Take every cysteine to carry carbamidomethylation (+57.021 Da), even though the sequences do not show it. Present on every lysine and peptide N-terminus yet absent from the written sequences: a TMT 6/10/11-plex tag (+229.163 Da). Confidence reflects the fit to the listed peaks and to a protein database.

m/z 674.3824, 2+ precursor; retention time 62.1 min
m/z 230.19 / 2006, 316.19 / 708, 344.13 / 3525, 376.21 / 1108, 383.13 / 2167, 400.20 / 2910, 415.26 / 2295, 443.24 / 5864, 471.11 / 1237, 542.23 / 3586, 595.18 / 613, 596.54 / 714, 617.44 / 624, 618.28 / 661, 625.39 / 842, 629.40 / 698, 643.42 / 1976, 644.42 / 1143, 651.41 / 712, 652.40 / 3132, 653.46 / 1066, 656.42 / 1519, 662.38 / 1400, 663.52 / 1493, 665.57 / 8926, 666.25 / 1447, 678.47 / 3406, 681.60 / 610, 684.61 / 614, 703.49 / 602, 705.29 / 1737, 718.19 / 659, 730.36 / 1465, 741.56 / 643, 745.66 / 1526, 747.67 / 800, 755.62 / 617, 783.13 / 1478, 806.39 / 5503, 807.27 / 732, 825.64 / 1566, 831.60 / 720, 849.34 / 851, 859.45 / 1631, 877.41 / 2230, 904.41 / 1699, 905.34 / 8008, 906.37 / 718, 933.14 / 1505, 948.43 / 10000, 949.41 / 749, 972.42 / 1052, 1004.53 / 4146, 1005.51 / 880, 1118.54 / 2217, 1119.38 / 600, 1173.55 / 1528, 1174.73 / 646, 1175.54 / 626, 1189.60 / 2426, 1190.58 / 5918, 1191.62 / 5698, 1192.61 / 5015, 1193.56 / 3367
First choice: NVVTSFAPQR (confident)
Modifications: only the fixed ones
Precursor error: -0.5 ppm
Share of listed intensity explained: 56%
Backbone bonds with an ion: 8 of 9
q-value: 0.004
From protein: Laminin subunit beta-2 (LAMB2, P55268)
Position in protein: 110-119
Organism: Homo sapiens
Peak annotations: 316.19 (a(1)), 344.13 (b(1)), 383.13 (y(3)-NH3), 400.20 (y(3)), 415.26 (a(2)), 443.24 (b(2)), 471.11 (y(4)), 542.23 (b(3)), 618.28 (y(5)), 625.39 (b(4)-H2O), 643.42 (b(4)), 665.57 (precursor-H2O^2+), 666.25 (precursor-NH3^2+), 705.29 (y(6)), 730.36 (b(5)), 806.39 (y(7)), 807.27 (y(7) 13C), 859.45 (b(6)-H2O), 877.41 (b(6)), 905.34 (y(8)), 906.37 (y(8) 13C), 948.43 (b(7)), 949.41 (b(7) 13C), 1004.53 (y(9)), 1005.51 (y(9) 13C), 1173.55 (b(9)), 1174.73 (b(9) 13C)

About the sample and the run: Sampled organism(s): Homo sapiens. The study engineers an Fc-based transport vehicle binding CD98hc (SLC3A2) to carry antibodies across the blood-brain barrier, and characterises its kinetics and biodistribution in knock-in mice and cynomolgus monkeys. These runs are TMT-multiplexed proteomics of isolated brain vessels (capillaries), likely used to profile membrane transporter targets such as CD98hc at the blood-brain barrier. The runs are two TMT sets, each split into 8 high-pH fractions. The enzyme used for digestion was trypsin. Acquired on Orbitrap Fusion with CID. Fragment m/z values are accurate only to about 0.5.